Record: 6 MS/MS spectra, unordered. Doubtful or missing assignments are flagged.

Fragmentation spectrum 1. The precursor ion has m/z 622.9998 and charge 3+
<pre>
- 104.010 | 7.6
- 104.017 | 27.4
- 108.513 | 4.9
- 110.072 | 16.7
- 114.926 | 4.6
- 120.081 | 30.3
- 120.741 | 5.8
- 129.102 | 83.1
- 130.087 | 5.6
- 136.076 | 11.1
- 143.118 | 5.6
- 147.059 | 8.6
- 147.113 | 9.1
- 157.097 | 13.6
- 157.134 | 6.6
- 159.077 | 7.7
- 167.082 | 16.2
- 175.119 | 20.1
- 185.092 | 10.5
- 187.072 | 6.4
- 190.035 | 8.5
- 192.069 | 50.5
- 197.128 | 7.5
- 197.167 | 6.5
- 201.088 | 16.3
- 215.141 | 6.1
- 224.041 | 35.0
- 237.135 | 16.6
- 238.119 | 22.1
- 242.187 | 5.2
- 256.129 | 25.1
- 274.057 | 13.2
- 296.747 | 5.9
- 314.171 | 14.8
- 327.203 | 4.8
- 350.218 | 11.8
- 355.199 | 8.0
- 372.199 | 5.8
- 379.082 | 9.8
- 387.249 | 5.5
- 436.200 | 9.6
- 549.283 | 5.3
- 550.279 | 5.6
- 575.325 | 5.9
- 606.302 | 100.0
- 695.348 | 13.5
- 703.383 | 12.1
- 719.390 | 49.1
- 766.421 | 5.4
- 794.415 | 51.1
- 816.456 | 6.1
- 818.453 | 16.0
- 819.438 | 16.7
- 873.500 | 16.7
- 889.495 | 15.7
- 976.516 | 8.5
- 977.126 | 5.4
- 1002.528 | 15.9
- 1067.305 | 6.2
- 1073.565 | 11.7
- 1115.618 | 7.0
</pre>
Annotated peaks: 606.302 = y5, 794.415 = b8, 719.390 = y6, 256.129 = int(PSA), 238.119 = int(PSA-18), 175.119 = y1, 110.072 = H immonium, 237.135 = b2, 818.453 = y7, 889.495 = y8, 695.348 = b7, 350.218 = b3, 1073.565 = y10, 436.200 = y3, 976.516 = y9, 355.199 = int(VPSA), 766.421 = a8, 549.283 = y4
Rank 1: VHISNSGVPSAVIGIC[+71.0371]SR
Est. probability: 0.90

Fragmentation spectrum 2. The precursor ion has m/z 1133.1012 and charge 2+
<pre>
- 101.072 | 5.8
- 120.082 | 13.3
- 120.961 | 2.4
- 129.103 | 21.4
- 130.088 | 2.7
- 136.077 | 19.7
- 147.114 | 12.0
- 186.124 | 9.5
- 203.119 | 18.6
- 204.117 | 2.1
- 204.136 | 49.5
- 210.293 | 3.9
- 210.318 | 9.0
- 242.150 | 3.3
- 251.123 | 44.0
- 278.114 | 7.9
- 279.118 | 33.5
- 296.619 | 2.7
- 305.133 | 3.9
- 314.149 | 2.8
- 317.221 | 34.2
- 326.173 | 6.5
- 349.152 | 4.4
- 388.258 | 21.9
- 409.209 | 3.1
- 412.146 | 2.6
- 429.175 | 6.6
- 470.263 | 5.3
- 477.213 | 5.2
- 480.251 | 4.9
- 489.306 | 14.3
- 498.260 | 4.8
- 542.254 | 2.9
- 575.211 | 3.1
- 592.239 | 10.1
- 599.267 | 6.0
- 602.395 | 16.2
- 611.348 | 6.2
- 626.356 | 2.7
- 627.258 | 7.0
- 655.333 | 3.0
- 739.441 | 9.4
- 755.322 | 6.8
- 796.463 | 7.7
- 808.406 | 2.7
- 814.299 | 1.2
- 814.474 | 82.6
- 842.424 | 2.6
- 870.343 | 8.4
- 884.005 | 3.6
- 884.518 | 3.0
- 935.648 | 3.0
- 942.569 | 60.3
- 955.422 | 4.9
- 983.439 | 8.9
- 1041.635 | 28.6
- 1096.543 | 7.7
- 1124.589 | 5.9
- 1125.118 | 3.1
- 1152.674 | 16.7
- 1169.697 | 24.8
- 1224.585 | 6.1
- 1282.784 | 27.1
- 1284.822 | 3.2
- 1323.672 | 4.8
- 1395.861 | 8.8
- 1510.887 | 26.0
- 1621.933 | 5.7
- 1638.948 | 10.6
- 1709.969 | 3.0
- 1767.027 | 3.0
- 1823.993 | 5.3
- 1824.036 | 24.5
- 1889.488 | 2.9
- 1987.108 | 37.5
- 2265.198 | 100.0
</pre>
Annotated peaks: 2265.198 = precursor, 814.474 = y8, 942.569 = y9, 204.136 = y2, 251.123 = a2, 1987.108 = y19, 317.221 = y3, 279.118 = b2, 1041.635 = y10, 1282.784 = y12, 1510.887 = y14, 1169.697 = y11, 1824.036 = y18, 388.258 = y4, 129.103 = y1-18, 136.077 = Y immonium, 1152.674 = y11-17, 602.395 = y6, 489.306 = y5, 120.082 = F immonium, 147.114 = y1, 1638.948 = y15, 186.124 = y2-18, 983.439 = b9, 1395.861 = y13, 870.343 = b8, 278.114 = int(YGG), 796.463 = y8-18, 627.258 = b6, 755.322 = b7, 326.173 = int(PDL), 611.348 = int(PDLTAL), 1224.585 = b11, 599.267 = a6, 1124.589 = precursor-17(2+), 101.072 = Q immonium, 1621.933 = y15-17, 470.263 = int(QDLL), 1323.672 = b12, 498.260 = int(PDLTA), 349.152 = int(YGGA), 884.005 = y17(2+), 242.150 = int(LQ), 1767.027 = y17, 1709.969 = y16, 314.149 = int(GGAQ), 130.088 = y1-17
Rank 1: FMYGGAQDLLQVKPDLTALGK
Est. probability: 0.99
Formula: C103H165N25O30S
Precursor mass error: +0.2 ppm

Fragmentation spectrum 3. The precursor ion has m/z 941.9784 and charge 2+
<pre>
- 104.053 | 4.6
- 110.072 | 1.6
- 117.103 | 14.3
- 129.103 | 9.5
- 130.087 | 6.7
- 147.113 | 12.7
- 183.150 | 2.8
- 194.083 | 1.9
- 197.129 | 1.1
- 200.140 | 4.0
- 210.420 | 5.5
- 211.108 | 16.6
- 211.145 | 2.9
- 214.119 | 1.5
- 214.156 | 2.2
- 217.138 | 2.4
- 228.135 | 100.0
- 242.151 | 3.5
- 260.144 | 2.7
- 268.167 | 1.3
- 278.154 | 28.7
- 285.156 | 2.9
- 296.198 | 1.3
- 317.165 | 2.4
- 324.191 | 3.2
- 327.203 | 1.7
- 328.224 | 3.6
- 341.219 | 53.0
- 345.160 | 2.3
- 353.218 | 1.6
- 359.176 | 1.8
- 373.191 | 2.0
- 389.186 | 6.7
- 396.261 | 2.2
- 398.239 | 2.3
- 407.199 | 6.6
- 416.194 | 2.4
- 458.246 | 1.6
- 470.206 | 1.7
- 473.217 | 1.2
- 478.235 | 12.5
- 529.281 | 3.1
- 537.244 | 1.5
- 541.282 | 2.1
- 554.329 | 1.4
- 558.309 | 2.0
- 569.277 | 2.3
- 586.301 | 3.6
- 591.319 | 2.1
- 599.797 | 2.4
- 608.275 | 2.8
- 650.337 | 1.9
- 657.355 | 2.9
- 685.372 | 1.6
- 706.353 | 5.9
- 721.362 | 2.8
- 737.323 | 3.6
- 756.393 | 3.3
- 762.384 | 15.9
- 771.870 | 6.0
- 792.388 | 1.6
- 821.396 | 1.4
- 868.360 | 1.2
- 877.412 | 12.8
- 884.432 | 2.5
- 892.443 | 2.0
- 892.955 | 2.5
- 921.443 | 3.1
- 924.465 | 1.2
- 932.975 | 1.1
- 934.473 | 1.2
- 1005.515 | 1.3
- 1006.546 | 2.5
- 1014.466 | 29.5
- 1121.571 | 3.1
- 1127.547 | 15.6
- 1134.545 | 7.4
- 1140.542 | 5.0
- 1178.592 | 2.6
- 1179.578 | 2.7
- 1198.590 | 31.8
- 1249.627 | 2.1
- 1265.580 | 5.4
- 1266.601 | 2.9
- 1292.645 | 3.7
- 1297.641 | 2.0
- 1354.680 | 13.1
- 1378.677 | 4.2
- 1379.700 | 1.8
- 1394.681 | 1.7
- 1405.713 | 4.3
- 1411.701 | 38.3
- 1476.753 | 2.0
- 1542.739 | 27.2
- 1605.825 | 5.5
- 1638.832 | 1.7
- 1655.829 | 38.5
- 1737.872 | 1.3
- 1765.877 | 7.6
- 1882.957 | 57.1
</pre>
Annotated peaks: 228.135 = b2, 1882.957 = precursor, 341.219 = b3, 1655.829 = y16, 1411.701 = y14, 1198.590 = y11, 1014.466 = y9, 278.154 = y2, 1542.739 = y15, 211.108 = b2-17, 762.384 = y7, 1127.547 = y10, 1354.680 = y13, 877.412 = y8, 147.113 = y1, 478.235 = y4, 129.103 = y1-18, 1765.877 = y17-18, 130.087 = y1-17, 389.186 = y3-18, 407.199 = y3, 771.870 = y15(2+), 706.353 = y14(2+), 1605.825 = b16, 104.053 = M immonium, 1405.713 = b14, 200.140 = a2, 1292.645 = b13, 586.301 = b6, 242.151 = int(QL), 324.191 = b3-17, 1121.571 = b11, 529.281 = b5, 285.156 = int(GNI), 260.144 = y2-18, 1178.592 = b12, 1006.546 = b10, 599.797 = y11(2+), 569.277 = b6-17, 345.160 = int(MGGV), 214.156 = int(QL-28), 591.319 = y5, 558.309 = a6, 892.443 = y17(2+), 1476.753 = b15, 373.191 = int(QLM), 1297.641 = y12, 359.176 = int(LMGG), 1394.681 = y14-17, 110.072 = H immonium, 685.372 = b7, 214.119 = int(GGV), 932.975 = precursor-18(2+)
Rank 1: VQLMGGVALHDGNIAEMK
Est. probability: 0.99
Formula: C80H135N23O25S2
Precursor mass error: -1.0 ppm

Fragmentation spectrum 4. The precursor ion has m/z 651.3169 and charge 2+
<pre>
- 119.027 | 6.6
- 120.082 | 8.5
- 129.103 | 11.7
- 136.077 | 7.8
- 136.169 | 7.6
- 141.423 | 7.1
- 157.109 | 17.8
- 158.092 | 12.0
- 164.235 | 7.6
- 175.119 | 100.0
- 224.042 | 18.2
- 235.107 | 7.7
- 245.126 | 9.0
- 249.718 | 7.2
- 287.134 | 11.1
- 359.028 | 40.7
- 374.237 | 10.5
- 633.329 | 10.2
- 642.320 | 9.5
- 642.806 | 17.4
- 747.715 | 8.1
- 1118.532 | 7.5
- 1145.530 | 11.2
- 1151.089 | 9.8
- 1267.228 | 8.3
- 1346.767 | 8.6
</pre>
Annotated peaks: 175.119 = y1, 157.109 = y1-18, 642.806 = precursor-17(2+), 158.092 = y1-17, 1145.530 = y10, 642.320 = precursor-18(2+), 245.126 = y2-17, 120.082 = F immonium, 235.107 = int(SF)
Rank 1: RSTSSFSC[+71.0371]LSR
Est. probability: 0.60

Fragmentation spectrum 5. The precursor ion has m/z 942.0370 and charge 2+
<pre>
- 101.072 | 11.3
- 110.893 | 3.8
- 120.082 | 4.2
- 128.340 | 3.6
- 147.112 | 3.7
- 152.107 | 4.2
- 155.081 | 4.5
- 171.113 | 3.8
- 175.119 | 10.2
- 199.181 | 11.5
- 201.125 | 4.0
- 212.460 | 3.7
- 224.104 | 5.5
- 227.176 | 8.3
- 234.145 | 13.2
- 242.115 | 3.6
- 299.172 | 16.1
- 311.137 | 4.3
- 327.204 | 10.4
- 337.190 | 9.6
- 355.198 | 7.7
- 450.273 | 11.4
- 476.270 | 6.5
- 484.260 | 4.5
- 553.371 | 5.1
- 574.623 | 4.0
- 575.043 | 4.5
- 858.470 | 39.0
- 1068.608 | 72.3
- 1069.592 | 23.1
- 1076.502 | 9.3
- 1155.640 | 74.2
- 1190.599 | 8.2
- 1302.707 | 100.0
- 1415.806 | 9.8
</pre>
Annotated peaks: 1302.707 = y12, 1155.640 = y11, 1068.608 = y10, 858.470 = y8, 199.181 = a2, 450.273 = b5-18, 175.119 = y1, 1415.806 = y13, 227.176 = b2, 355.198 = int(LGPS), 224.104 = int(GPS-18), 155.081 = int(GP), 120.082 = F immonium, 201.125 = int(SI), 171.113 = int(LG), 242.115 = int(GPS)
Rank 1: ILGPSIFSPLPGTISVER
Est. probability: 0.90
Formula: C87H143N21O25
Precursor mass error: +1.6 ppm

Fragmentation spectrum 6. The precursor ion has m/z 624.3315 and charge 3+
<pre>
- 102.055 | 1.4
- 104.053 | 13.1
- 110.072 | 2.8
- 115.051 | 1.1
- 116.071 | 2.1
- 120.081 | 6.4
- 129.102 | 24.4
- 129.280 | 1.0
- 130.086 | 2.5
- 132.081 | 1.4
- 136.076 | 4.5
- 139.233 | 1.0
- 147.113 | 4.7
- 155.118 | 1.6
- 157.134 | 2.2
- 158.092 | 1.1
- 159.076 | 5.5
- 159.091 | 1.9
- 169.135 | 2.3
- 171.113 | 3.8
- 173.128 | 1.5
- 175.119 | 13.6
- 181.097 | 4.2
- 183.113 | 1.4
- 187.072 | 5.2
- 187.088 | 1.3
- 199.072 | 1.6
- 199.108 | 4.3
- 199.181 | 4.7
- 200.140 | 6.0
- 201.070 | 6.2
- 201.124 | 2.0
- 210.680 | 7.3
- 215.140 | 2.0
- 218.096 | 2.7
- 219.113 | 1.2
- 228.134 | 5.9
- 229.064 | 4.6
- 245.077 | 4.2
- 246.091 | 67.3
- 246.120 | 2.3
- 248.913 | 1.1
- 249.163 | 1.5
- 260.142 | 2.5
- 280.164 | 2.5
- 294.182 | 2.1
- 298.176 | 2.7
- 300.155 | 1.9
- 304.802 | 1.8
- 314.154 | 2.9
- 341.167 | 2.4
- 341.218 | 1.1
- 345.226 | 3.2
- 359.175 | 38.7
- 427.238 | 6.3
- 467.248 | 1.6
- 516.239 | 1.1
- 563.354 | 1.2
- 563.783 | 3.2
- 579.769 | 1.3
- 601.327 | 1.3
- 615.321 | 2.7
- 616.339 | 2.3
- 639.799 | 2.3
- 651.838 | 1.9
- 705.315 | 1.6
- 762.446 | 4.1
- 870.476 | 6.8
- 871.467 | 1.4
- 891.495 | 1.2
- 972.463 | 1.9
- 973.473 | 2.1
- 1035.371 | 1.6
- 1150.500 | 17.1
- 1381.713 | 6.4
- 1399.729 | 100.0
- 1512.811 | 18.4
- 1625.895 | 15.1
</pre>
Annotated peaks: 1399.729 = y12, 246.091 = b2, 359.175 = b3, 1512.811 = y13, 1625.895 = y14, 175.119 = y1, 104.053 = M immonium, 870.476 = y15(2+), 1381.713 = y12-18, 200.140 = int(NL-28), 228.134 = int(NL), 159.076 = int(GE-28), 187.072 = int(GE), 229.064 = b2-17, 199.108 = int(PT), 181.097 = y3(2+), 171.113 = int(PT-28), 218.096 = a2, 298.176 = int(PTV), 280.164 = int(PTV-18), 341.167 = b3-18, 201.124 = int(TV), 651.838 = y11(2+), 173.128 = int(TV-28), 183.113 = int(TV-18), 102.055 = E immonium, 158.092 = y1-17, 341.218 = int(NLI)
Rank 1: MNLIPTVIEQTNRGER
Est. probability: 0.99
Formula: C78H135N25O26S
Precursor mass error: -0.2 ppm

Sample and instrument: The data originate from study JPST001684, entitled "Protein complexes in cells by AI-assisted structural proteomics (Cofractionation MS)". Material from Bacillus subtilis subsp. subtilis str. 168 was analysed. Protease for the digest: trypsin. For these measurements the instrument was Q Exactive.